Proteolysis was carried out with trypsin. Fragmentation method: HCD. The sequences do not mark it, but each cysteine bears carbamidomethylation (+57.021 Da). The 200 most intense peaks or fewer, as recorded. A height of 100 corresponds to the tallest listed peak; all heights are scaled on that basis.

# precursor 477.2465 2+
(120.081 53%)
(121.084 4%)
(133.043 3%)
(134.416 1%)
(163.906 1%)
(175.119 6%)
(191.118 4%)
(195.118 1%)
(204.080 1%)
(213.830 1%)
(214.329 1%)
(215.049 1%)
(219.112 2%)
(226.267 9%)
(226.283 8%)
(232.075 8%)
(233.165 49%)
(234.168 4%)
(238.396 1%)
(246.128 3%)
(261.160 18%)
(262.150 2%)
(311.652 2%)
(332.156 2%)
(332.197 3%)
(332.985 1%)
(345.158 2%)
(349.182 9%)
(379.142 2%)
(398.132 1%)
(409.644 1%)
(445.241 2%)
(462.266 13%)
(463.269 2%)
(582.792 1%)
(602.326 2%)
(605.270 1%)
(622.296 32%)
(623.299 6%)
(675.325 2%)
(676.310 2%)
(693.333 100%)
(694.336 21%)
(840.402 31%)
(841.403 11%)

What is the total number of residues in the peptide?
It contains 8 residues.

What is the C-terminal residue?
The residue is arginine (R).

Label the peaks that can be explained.
175.119 is y1 | 262.150 is y2 | 349.182 is y3 | 462.266 is y4 | 622.296 is y5 | 311.652 is y5^2 | 693.333 is y6 | 840.402 is y7 | 261.160 is b2 | 332.197 is b3 | 332.156 is y3-NH3 | 445.241 is y4-NH3 | 605.270 is y5-NH3 | 675.325 is y6-H2O | 676.310 is y6-NH3 | 233.165 is a2 | 191.118 is internal FA-CO | 204.080 is internal AC-CO | 219.112 is internal FA | 232.075 is internal AC | 345.158 is internal ACI | 379.142 is internal FAC | 120.081 is F immonium | 133.043 is C(cam) immonium | 121.084 is F immonium+i | 234.168 is a2+i | 463.269 is y4+i | 623.299 is y5+i | 694.336 is y6+i | 841.403 is y7+i

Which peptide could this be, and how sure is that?
* LFACISSR	confident

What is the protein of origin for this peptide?
40S ribosomal protein S8 (CHLRE_06g272800v5, A8HVQ1, Chlamydomonas reinhardtii), residues 169 to 176.